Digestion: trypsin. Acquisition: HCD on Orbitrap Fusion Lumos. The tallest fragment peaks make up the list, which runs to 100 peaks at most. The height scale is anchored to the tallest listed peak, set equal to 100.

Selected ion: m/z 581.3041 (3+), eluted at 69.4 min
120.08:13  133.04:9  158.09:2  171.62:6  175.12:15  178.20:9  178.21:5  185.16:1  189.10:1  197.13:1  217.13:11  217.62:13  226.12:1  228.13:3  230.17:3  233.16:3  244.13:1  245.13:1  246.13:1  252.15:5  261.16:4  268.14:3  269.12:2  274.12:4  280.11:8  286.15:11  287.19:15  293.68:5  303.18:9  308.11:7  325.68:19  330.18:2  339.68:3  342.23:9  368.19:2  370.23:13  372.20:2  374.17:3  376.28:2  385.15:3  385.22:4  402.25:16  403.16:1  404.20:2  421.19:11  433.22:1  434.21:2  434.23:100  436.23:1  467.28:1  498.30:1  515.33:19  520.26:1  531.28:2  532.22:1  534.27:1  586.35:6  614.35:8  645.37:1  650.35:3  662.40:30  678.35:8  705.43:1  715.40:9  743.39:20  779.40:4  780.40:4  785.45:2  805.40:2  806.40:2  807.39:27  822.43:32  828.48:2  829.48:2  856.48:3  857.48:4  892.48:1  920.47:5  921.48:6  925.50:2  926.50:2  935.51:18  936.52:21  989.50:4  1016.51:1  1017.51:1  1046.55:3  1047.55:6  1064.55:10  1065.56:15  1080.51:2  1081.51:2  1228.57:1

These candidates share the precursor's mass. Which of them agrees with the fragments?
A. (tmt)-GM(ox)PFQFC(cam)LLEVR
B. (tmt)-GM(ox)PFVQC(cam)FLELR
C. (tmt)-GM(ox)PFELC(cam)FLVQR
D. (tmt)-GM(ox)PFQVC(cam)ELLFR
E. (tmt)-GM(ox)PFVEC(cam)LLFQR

Pick C, (tmt)-GM(ox)PFELC(cam)FLVQR.

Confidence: very high
Interpreted peaks: 434.23 (b2), 822.43 (y6), 662.40 (y5), 807.39 (b5), 743.39 (b5-CH4SO), 515.33 (y4), 935.51 (y7), 402.25 (y3), 175.12 (y1), 287.19 (b1), 120.08 (immonium F), 370.23 (b2-CH4SO), 421.19 (internal LC(cam)F), 217.13 (internal PF-CO), 286.15 (y2-NH3), 1064.55 (y8), 133.04 (immonium C(cam)), 303.18 (y2), 678.35 (b4), 280.11 (internal C(cam)F-CO), 614.35 (b4-CH4SO), 308.11 (internal C(cam)F), 920.47 (b6), 385.22 (y3-NH3), 779.40 (a5), 274.12 (internal LC(cam)), 261.16 (internal FL), 650.35 (a4), 1046.55 (y8-H2O), 856.48 (b6-CH4SO), 233.16 (internal FL-CO), 230.17 (cleaved tag), 374.17 (internal PFE), 228.13 (internal VQ), 385.15 (internal ELC(cam)-H2O), 1081.51 (b7+i), 158.09 (y1-NH3), 1080.51 (b7), 531.28 (b3), 805.40 (y6-NH3), 498.30 (y4-NH3), 403.16 (internal ELC(cam)), 245.13 (internal PF), 892.48 (a6), 520.26 (internal C(cam)FLV), 645.37 (y5-NH3), 467.28 (b3-CH4SO), 534.27 (internal LC(cam)FL), 246.13 (internal LC(cam)-CO), 1016.51 (b7-CH4SO)